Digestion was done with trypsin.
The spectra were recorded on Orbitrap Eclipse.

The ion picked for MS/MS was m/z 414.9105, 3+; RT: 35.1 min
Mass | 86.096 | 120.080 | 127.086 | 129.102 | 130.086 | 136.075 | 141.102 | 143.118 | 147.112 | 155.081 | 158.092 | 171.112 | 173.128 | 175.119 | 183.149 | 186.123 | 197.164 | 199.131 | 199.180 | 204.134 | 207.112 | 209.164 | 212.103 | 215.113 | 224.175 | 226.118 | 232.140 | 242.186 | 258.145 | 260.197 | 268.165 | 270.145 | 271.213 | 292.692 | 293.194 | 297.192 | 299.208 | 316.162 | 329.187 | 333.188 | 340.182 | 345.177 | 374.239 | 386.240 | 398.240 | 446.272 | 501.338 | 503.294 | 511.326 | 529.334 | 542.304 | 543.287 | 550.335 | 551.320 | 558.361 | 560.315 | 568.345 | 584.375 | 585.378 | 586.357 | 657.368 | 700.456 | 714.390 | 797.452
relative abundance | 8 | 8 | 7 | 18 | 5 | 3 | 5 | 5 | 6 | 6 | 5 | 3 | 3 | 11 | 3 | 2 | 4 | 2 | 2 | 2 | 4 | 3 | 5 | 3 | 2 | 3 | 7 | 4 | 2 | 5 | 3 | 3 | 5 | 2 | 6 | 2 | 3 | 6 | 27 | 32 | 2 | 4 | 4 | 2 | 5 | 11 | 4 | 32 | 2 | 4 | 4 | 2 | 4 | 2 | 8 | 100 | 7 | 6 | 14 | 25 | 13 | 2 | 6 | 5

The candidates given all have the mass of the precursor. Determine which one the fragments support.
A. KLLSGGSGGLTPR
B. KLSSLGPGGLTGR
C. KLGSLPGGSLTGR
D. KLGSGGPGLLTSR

The peptide is KLSSLGPGGLTGR (B). How many b and y ions does each candidate match? 2 for A, 13 for B, 8 for C and 4 for D.

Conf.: 99%
Peak assignments: {"86.096": "imm. L/I", "127.086": "internal GP-CO", "143.118": "internal LG-CO", "155.081": "internal GP", "158.092": "y1-NH3", "171.112": "internal LG", "175.119": "y1", "212.103": "internal GPG", "215.113": "y2-NH3", "224.175": "b2-H2O", "232.140": "y2", "242.186": "b2", "258.145": "internal SLG", "268.165": "internal LGP", "316.162": "y3-NH3", "329.187": "y7++", "333.188": "y3", "345.177": "internal SSLG", "398.240": "b4-H2O", "446.272": "y4", "501.338": "a5", "503.294": "y5", "511.326": "b5-H2O", "529.334": "b5", "542.304": "y6-H2O", "543.287": "y6-NH3", "558.361": "a6", "560.315": "y6", "568.345": "b6-H2O", "586.357": "b6", "657.368": "y7", "714.390": "y8", "797.452": "b9"}